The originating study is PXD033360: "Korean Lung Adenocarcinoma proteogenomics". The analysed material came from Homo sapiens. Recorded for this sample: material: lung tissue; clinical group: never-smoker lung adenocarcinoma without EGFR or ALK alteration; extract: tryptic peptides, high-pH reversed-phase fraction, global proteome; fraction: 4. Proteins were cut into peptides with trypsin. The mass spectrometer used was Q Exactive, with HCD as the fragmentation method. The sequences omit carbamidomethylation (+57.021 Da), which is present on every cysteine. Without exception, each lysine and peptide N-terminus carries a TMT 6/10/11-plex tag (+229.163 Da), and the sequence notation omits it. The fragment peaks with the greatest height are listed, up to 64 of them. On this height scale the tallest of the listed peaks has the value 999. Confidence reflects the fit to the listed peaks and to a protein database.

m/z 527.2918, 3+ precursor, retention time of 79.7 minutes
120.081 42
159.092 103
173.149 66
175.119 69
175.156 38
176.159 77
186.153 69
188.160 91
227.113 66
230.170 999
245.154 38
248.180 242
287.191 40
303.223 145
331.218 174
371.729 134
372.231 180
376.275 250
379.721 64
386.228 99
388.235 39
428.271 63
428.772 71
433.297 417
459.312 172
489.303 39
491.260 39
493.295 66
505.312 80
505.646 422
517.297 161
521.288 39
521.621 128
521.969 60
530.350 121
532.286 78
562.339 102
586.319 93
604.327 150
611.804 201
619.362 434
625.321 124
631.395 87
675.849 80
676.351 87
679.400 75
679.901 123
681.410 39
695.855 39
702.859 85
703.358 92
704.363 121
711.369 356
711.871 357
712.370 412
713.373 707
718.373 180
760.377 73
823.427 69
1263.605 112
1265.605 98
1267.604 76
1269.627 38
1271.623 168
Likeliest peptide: TWSNSRGEGK 99%
PTMs: only the fixed ones; Elemental formula: C62[13C]8H112N18[15N]2O21; Explained intensity: 39%; Cleavages seen: 9 of 9; Protein: Replication protein A 70 kDa DNA-binding subunit (RPA1, P27694); Protein positions: 211-220; Measured neutral mass: 1578.854 Da
Identified fragments:
159.092: imm(W)
230.170: intact tag
303.223: a1
331.218: b1
376.275: y1
379.721: y5-NH3++
388.235: y5++
433.297: y2
489.303: a2
517.297: b2
521.288: parent-H2O+++
521.621: parent-NH3+++
532.286: y8++
562.339: y3
586.319: b3-H2O
604.327: b3
619.362: y4
625.321: y9++
718.373: b4